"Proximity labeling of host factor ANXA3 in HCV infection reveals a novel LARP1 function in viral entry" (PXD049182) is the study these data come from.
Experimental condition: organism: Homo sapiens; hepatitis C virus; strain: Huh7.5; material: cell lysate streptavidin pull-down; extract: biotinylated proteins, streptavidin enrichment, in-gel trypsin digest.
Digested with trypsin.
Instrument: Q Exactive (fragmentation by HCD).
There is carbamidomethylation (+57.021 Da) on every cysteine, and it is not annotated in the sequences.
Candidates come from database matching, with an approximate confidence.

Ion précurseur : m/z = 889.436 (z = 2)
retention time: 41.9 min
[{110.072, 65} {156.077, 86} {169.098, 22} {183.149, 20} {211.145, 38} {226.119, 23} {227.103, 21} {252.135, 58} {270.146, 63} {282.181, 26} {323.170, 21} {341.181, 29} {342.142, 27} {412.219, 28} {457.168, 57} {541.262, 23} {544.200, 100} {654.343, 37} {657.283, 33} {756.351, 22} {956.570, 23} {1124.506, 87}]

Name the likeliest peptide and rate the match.
1. LPATAAEPEAAVISN(deam)GEH	high, 98%

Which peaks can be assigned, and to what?
110.072 is imm(H); 156.077 is y1; 169.098 is internal-PA; 183.149 is a2; 211.145 is b2; 227.103 is internal-EP; 252.135 is internal-PAT-H2O; 270.146 is internal-PAT; 282.181 is b3; 341.181 is internal-PATA; 342.142 is y3; 412.219 is internal-PATAA; 457.168 is y4; 541.262 is internal-PATAAE; 544.200 is y5; 654.343 is b7; 657.283 is y6; 756.351 is y7

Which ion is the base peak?
The signal at m/z 544.200 is annotated y5: the last 5 residues (SNGEH), charge 1+.